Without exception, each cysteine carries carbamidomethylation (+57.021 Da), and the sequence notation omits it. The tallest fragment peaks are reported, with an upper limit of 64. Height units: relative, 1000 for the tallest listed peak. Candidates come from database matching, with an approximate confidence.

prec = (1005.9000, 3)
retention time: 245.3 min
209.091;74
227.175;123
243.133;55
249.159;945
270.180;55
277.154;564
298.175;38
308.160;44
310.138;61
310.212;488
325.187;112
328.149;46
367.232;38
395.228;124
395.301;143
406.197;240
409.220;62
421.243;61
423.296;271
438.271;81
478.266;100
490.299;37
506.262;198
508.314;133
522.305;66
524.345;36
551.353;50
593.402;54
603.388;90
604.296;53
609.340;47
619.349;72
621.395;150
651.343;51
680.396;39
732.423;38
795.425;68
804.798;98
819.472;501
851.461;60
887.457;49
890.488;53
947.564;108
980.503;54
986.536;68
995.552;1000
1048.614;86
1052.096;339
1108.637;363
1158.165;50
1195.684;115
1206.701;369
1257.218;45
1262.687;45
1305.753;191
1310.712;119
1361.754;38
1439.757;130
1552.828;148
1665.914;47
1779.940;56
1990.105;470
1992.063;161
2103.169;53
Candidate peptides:
#1 YIEPTPVLLPINILEDFTKPLSLSFR (confidence 0.99)
Modified residues: none
Calculated mass: 3014.6732 Da
Cleavages seen: 20 of 25
Order taken from the database: Y1-I2, P10-I11, P20-L21, S24-R26
Ions assigned: {"y17++": 995.55, "a2": 249.16, "b2": 277.15, "y7": 819.47, "int. PVL": 310.21, "y17": 1990.11, "y21++": 1206.70, "y19++": 1108.64, "y18++": 1052.10, "int. PVLL": 423.30, "b3": 406.20, "y23++": 1305.75, "int. PTPVLL": 621.40, "y13": 1552.83, "int. PTPVL": 508.31, "y12": 1439.76, "int. PTPV": 395.23, "int. LL": 227.18, "y11": 1310.71, "y10": 1195.68, "int. PIN": 325.19, "y8": 947.56, "y9": 1048.61, "int. LPIN": 438.27, "y17-H2O++": 986.54, "y4": 522.31, "y3": 409.22, "int. EPT-H2O": 310.14, "y15": 1779.94, "int. IE": 243.13, "y18": 2103.17, "y15++": 890.49, "b5": 604.30, "y20++": 1158.17, "int. PINIL": 551.35, "y5": 609.34, "y14": 1665.91, "int. EPT": 328.15, "y22++": 1257.22, "int. PINILE": 680.40, "y24-NH3++": 1361.75, "int. TPV": 298.18}

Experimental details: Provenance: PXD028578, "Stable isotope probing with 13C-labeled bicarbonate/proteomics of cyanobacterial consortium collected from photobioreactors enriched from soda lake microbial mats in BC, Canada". The origin of the sample is Phormidium sp. OSCR. Stable isotope probing with 13C-bicarbonate combined with metaproteomics was used to follow carbon transfer from the cyanobacterium Candidatus Phormidium alkaliphilum to heterotrophic members of an alkaliphilic soda-lake consortium. Cultures from a stirred photobioreactor received 2% 13C bicarbonate under a 16:8 h light:dark cycle. Samples were taken initially and at the end of each day and night over two days. Proteins were cut into peptides with trypsin. Instrument: Q Exactive; fragmentation: HCD.